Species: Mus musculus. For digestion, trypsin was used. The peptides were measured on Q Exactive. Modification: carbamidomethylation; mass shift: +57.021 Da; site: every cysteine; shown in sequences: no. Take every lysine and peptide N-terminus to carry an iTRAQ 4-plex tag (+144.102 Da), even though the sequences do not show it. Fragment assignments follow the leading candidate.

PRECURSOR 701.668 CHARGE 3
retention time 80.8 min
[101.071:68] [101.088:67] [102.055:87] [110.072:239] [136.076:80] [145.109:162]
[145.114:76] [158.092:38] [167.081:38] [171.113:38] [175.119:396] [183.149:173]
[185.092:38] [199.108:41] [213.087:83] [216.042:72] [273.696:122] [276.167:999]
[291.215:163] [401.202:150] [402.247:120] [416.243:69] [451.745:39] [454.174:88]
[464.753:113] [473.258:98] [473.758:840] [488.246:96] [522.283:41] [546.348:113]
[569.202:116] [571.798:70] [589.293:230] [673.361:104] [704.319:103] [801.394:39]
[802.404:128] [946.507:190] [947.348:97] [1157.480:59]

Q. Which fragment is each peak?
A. 276.167 = y2; 473.758 = b6²⁺; 175.119 = y1; 589.293 = y5; 946.507 = b6; 145.109 = cleaved tag; 569.202 = DPLY[Phospho] internal; 464.753 = b6-H2O²⁺; 546.348 = b2; 704.319 = y6; 947.348 = y7; 488.246 = y4; 454.174 = PLY[Phospho] internal; 102.055 = imm E; 213.087 = DP internal; 136.076 = imm Y; 216.042 = imm Y(ph); 416.243 = b5²⁺; 1157.480 = y9; 199.108 = TP internal; 522.283 = b7²⁺; 158.092 = y1-NH3; 167.081 = PS-H2O internal; 171.113 = TP-CO internal; 185.092 = PS internal

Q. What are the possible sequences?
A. EKPSTDPLY[Phospho]DTPDTR 99%

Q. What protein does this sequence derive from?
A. Ras and Rab interactor 1 (Rin1, Q921Q7), residues 27 to 41.